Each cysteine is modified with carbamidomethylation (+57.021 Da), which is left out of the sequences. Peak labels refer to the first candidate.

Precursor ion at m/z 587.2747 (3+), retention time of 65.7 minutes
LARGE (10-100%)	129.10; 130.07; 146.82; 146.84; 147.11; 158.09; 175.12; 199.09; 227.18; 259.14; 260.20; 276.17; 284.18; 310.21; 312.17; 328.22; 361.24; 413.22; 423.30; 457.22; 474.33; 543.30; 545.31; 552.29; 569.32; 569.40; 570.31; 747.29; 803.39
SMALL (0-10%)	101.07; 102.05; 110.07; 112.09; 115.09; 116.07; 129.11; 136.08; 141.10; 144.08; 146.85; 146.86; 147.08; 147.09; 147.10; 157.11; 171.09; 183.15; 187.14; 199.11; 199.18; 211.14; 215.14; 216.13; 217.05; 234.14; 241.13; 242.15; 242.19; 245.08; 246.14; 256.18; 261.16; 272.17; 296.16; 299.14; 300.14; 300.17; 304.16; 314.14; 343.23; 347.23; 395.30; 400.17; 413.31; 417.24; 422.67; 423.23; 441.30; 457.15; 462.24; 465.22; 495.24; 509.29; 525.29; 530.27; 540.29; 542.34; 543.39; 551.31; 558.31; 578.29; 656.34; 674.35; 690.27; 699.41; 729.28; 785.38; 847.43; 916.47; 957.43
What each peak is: 175.12 y1 +R | 304.16 y2 +E | 417.24 y3 +I | 545.31 y4 +Q | 674.35 y5 +E | 803.39 y6 +E | 916.47 y7 +L | 690.27 b6 | 747.29 b7 +G | 422.67 b8²⁺ +P | 957.43 b9 +L | 157.11 y1-H2O | 158.09 y1-NH3 | 656.34 y5-H2O | 785.38 y6-H2O | 729.28 b7-H2O | 147.08 a2 | 101.07 imm(Q) | 102.05 imm(E) | 112.09 imm(R-NH3) | 129.11 imm(R)
Candidate peptides:
1) SSDREDGPLEEQIER (99%)
Chemical formula: C70H114N22O31
Calculated mass: 1758.8020 Da
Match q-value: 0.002
From protein: Nuclear cap-binding protein subunit 1 (NCBP1, Q5ZJZ6)
Position in protein: 683-697
Species: Gallus gallus
Precursor neutral mass: 1758.802 Da

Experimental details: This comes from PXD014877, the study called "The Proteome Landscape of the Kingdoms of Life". Experimental condition: organism: Gallus gallus; fraction: high-pH fraction 7. Digestion protease: trypsin. MS/MS on Q Exactive, fragmentation by HCD.